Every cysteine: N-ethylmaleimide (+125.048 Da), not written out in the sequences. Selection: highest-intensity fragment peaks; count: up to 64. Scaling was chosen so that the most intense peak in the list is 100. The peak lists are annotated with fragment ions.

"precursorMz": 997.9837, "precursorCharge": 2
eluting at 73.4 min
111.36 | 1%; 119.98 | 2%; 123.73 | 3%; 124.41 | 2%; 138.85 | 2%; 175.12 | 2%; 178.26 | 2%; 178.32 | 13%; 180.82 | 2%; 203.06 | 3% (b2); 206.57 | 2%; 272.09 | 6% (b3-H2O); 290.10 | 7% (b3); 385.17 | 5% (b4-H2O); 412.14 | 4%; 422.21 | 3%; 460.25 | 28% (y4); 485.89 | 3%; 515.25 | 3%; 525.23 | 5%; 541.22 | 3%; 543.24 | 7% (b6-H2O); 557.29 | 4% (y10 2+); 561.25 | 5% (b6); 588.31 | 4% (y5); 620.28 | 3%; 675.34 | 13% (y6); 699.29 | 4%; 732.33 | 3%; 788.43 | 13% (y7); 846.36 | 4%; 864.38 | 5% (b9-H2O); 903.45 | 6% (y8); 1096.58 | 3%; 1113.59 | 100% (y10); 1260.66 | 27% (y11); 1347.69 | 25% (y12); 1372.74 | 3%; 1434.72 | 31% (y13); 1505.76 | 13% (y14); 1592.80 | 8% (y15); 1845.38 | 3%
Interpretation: SDSLSASSFPLDLSQPTSR (confidence 99%)
Molecular formula: C84H135N23O33 | Monoisotopic mass: 1993.9593 Da | Error: -3.2 ppm | Share of listed intensity explained: 81% | Source protein: BY PROTMAP: gi|647400760|emb|CDR46505.1| RHTO0S12e05248g1_1 [Rhodosporidium toruloides] (FGENESH: predicted gene_14.49, A0A0K3CNR7) | Position in protein: 365-383 | Protein's organism: Rhodotorula toruloides | Precursor neutral mass: 1993.953 Da | Residues whose order the peaks leave open: S1-D2, P10-L11, P16-R19

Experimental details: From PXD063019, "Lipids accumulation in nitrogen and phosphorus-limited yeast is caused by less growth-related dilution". Species in the dataset: Yarrowia lipolytica and Rhodotorula toruloides. Conditions of this sample: strain: IFO0880; material: cells; method: label-free data-dependent acquisition, Orbitrap Fusion Lumos. Protein digestion was performed with trypsin. Fragmentation was done with HCD.